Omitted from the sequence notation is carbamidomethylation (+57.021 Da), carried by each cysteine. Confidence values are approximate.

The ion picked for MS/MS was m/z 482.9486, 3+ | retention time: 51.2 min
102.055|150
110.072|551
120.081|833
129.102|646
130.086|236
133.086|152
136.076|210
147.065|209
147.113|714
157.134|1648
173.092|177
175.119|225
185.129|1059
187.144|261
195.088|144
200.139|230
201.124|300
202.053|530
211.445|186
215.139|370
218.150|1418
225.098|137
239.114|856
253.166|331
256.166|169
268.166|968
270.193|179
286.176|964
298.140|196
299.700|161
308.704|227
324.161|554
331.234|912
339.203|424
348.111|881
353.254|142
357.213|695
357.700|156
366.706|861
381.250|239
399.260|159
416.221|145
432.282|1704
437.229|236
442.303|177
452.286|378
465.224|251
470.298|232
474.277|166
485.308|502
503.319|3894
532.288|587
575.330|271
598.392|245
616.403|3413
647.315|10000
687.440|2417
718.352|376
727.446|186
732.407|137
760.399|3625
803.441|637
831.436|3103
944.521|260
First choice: IRFDDIALATLAK, probability 99%
Modifications: none
Molecular formula: C66H111N17O19
Intensity explained: 84%
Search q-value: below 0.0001
Source protein: Cyanophycin synthetase (cphA, Q0KDK0)
Observed mass: 1445.824 Da
Stretches of unproven order: I1-R2, F3-D4
Peaks accounted for: 120.081 -> Imm-F; 129.102 -> y1-H2O; 130.086 -> y1-NH3; 147.113 -> y1; 157.134 -> internal-IA-CO; 173.092 -> internal-AT; 185.129 -> internal-IA; 187.144 -> internal-TL-CO; 200.139 -> y2-H2O; 201.124 -> y2-NH3; 215.139 -> internal-TL; 218.150 -> y2; 253.166 -> b2-NH3; 256.166 -> internal-ALA; 268.166 -> internal-LAT-H2O; 270.193 -> b2; 286.176 -> internal-LAT; 299.700 -> y6-H2O(2+); 308.704 -> y6(2+); 324.161 -> b5(2+); 331.234 -> y3; 357.213 -> internal-ALAT; 399.260 -> internal-LATL; 416.221 -> b7(2+); 432.282 -> y4; 485.308 -> y5-H2O; 503.319 -> y5; 532.288 -> b4; 598.392 -> y6-H2O; 616.403 -> y6; 647.315 -> b5; 687.440 -> y7; 732.407 -> a6; 760.399 -> b6; 803.441 -> a7; 831.436 -> b7; 944.521 -> b8

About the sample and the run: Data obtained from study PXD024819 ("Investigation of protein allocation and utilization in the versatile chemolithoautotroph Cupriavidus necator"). The sample under study is from Cupriavidus necator H16. The sample: strain: H16 (DSM 428); genome: GCA_000009285.2; material: whole cells; setting: chemostat steady state; medium: minimal medium, ammonium limitation (fructose carbon source); dilution rate: 0.25 per hour. Proteins were proteolysed with trypsin. How were the spectra acquired? On Q Exactive HF, using HCD.